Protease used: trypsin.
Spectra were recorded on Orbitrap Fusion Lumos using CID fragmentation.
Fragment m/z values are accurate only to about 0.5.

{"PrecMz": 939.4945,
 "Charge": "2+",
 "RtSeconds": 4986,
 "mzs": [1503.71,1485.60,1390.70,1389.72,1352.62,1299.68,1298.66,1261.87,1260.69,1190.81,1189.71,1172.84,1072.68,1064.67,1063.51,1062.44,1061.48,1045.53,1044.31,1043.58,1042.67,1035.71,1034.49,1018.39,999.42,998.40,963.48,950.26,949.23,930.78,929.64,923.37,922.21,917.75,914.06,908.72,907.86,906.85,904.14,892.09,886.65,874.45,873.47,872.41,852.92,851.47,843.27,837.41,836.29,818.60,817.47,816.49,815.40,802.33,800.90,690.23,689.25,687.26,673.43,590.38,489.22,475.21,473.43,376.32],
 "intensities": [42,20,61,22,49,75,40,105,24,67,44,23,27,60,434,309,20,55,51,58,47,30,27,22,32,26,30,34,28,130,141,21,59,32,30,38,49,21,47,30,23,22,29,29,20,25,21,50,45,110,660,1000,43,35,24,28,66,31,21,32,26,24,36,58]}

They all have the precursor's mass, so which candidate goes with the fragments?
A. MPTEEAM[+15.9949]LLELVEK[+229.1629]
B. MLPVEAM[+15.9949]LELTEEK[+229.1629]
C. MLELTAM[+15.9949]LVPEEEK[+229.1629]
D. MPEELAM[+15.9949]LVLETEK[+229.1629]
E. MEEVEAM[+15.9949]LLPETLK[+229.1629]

Chosen: E (MEEVEAM[+15.9949]LLPETLK[+229.1629]). Matches (b and y ions) = 3 for A, 3 for B, 5 for C, 3 for D and 14 for E.

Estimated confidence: 0.99
Marked peaks: 816.49 y5+; 817.47 y5+ M+1; 1062.44 b9+; 929.64 y6+; 689.25 b6+; 376.32 y1+; 1042.67 y7+; 836.29 b7+; 1189.71 y8+; 590.38 y3+; 690.23 b6+ M+1; 1034.49 a9+; 489.22 b4+; 1260.69 y9+